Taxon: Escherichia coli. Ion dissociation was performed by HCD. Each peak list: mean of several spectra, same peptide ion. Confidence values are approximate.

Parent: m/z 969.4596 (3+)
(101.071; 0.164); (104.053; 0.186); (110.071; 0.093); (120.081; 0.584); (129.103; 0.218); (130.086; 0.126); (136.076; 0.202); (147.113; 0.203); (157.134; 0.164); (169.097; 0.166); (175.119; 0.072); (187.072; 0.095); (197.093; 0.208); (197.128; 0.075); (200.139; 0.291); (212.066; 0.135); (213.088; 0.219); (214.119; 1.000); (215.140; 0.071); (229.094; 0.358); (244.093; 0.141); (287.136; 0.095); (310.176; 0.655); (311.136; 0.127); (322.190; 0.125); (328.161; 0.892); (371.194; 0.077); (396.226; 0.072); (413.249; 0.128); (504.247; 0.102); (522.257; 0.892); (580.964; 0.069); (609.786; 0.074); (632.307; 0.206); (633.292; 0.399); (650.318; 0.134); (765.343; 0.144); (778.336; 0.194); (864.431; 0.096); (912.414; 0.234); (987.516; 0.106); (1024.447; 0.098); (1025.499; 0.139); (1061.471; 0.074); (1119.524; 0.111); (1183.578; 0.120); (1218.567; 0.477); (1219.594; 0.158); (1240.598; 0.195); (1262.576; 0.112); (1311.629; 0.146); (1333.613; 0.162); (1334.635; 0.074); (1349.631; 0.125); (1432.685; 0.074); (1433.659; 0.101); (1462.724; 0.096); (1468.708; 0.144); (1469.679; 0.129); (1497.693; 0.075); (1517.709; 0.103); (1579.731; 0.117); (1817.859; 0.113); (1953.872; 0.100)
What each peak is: 147.113 = y1 +K; 310.176 = y2 +Y; 522.257 = y4 +PD; 650.318 = y5 +Q; 765.343 = y6 +D; 912.414 = y7 +F; 1025.499 = y8 +I; 1183.578 = y10 +SA; 1240.598 = y11 +G; 1311.629 = y12 +A; 1953.872 = y18; 214.119 = b2 +VN; 328.161 = b3 +N; 1218.567 = b13; 1349.631 = b14 +M; 129.103 = y1-H2O; 130.086 = y1-NH3; 504.247 = y4-H2O; 632.307 = y5-H2O; 633.292 = y5-NH3; 197.093 = b2-NH3; 311.136 = b3-NH3; 187.072 = GE internal; 213.088 = PD internal; 229.094 = NN internal; 244.093 = DQ internal; 287.136 = AGSA internal; 371.194 = GEIA internal; 101.071 = imm(Q); 104.053 = imm(M); 120.081 = imm(F); 136.076 = imm(Y)
Possible sequences:
* VNNIGEIAAAGADMFVAGSAIFDQPDYK and a sodium ion in place of a proton (+21.982 Da), position not fixed by the fragments (almost certain)